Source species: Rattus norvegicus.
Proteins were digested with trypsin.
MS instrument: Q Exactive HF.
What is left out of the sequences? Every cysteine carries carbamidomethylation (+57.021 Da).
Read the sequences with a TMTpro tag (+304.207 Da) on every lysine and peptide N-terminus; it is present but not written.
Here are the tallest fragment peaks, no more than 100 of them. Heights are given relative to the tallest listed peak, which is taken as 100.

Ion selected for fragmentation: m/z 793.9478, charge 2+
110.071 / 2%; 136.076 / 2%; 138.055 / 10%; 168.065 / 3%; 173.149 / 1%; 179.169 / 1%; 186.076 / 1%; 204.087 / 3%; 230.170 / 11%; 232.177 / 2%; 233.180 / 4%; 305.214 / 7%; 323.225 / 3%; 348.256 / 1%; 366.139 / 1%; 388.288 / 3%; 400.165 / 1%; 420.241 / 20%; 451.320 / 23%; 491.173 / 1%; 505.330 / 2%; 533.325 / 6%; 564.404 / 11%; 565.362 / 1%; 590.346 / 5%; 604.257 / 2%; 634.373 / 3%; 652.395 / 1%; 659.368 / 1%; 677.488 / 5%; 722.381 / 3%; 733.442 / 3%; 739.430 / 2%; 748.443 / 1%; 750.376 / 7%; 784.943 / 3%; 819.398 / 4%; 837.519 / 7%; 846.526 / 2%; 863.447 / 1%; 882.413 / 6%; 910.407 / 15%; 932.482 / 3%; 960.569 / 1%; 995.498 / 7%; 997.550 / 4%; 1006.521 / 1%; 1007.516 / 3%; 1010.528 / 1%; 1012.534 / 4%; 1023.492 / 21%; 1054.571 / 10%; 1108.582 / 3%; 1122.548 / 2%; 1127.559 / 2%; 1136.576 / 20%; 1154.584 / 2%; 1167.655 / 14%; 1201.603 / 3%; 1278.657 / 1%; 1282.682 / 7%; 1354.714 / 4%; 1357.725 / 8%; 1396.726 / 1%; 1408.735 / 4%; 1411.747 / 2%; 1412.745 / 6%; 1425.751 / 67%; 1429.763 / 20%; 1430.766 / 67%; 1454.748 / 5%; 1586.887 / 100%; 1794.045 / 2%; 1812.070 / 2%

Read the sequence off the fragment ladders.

From precursor m/z 793.9478 and charge 2+, the neutral mass comes to 1585.881 Da.

y series, read from the C-terminus, starting from water plus a proton (19.018):
y1 451.320: +432.302 = K(+304.21)
y2 564.404: +113.084 = L/I
y3 677.488: +113.084 = L/I
y4 837.519: +160.031 = C(+57.02)
y5 997.550: +160.031 = C(+57.02)
y6 1054.571: +57.021 = G
y7 1167.655: +113.084 = L/I
Final y -> MH+: 419.23 = D with the terminal +304.21

Reading the b ions from the N-terminus, with a proton (1.007) as the start:
b1 420.241: +419.234 = D with the terminal +304.21
b2 533.325: +113.084 = L/I
b3 590.346: +57.021 = G
b4 750.376: +160.030 = C(+57.02)
b5 910.407: +160.031 = C(+57.02)
b6 1023.492: +113.085 = L/I
b7 1136.576: +113.084 = L/I
Final b -> MH+ less water: 432.30 = K(+304.21)

The matching sequence is DLGCCLLK, which has a calculated mass of 1585.882 Da. Note that the steps do not separate L from I.

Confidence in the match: 99%
Annotated peaks: 451.320 [y1], 564.404 [y2], 677.488 [y3], 837.519 [y4], 997.550 [y5], 1054.571 [y6], 1167.655 [y7], 420.241 [b1], 533.325 [b2], 590.346 [b3], 750.376 [b4], 910.407 [b5], 1023.492 [b6], 1136.576 [b7], 505.330 [a2], 722.381 [a4], 882.413 [a5], 995.498 [a6], 1108.582 [a7], 784.943 [parent-H2O 2+], 1586.887 [parent], 491.173 [internal-LGCC], 305.214 [intact tag]